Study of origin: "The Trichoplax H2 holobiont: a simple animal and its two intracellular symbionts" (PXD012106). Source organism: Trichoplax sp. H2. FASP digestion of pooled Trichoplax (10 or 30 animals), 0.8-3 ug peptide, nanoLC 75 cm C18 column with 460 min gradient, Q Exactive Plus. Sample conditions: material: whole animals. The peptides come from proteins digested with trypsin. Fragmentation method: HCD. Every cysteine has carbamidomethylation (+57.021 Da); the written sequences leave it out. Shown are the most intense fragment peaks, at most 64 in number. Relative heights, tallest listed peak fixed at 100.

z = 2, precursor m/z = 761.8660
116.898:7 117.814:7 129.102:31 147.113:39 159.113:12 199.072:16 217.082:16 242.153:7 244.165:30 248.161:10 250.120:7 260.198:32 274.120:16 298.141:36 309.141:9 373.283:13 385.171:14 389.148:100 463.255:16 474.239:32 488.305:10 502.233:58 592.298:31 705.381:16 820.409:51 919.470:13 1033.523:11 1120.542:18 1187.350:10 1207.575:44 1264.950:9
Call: ESVSSNVDIESQTK
Conf.: very strong, 99%
Modified residues: none
Molecular formula: C61H103N17O28
Error: +1.1 ppm
Explained intensity: 50%
Bonds covered: 11 of 13
Protein match: Choline/carnitine acyltransferase domain-containing protein (TRIADDRAFT_50581, B3S2C0)
Location: 290-303
Order not shown by the fragments: E1-S2, S11-Q12
Assigned peaks:
116.898 7 unassigned
117.814 7 unassigned
129.102 31 y1-H2O
147.113 39 y1
159.113 12 unassigned
199.072 16 b2-H2O
217.082 16 b2
242.153 7 unassigned
244.165 30 unassigned
248.161 10 y2
250.120 7 unassigned
260.198 32 unassigned
274.120 16 unassigned
298.141 36 b3-H2O
309.141 9 unassigned
373.283 13 unassigned
385.171 14 b4-H2O
389.148 100 unassigned
463.255 16 y4
474.239 32 unassigned
488.305 10 unassigned
502.233 58 unassigned
592.298 31 y5
705.381 16 y6
820.409 51 y7
919.470 13 y8
1033.523 11 y9
1120.542 18 y10
1187.350 10 unassigned
1207.575 44 y11
1264.950 9 unassigned